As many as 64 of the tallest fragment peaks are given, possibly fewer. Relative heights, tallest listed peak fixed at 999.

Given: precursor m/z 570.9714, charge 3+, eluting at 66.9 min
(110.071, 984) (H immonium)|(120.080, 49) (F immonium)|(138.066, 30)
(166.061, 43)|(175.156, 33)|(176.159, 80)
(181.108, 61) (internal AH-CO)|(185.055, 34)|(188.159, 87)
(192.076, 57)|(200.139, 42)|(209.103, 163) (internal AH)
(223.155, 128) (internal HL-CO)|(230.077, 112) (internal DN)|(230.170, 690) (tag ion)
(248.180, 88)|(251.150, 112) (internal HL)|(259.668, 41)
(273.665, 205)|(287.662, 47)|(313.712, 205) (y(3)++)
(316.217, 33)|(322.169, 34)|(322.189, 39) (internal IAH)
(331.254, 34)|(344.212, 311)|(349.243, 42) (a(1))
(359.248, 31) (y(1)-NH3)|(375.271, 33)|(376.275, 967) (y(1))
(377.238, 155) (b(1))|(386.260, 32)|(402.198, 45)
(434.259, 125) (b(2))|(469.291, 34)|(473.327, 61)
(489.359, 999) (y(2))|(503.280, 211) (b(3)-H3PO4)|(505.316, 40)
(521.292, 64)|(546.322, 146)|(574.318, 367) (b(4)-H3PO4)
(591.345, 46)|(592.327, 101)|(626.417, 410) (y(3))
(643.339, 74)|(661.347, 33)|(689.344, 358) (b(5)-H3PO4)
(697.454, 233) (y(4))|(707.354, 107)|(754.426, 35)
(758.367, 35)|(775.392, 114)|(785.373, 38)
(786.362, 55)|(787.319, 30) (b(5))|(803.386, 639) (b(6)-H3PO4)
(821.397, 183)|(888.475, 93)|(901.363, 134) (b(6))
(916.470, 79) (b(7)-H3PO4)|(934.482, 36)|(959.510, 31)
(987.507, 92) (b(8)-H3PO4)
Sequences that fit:
- (+229.16)-FGS(+79.97)ADNIAHLK(+229.16) | firm
Mods: a TMT 6/10/11-plex tag on the N-terminus, phosphorylation on S3 and a TMT 6/10/11-plex tag on K11
Molecular formula: C68[13C]8H122N17[15N]2O23P
Matched intensity: 74%
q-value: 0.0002
Measured neutral mass: 1709.892 Da

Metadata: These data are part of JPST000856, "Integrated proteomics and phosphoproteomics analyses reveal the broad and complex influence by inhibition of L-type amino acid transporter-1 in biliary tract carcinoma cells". Sample from Homo sapiens. Recorded for this sample: strain: KKU-213; material: biliary tract cancer cells; extract: IMAC phosphopeptide enrichment. Digestion enzyme: trypsin. Instrument for these spectra: Q Exactive.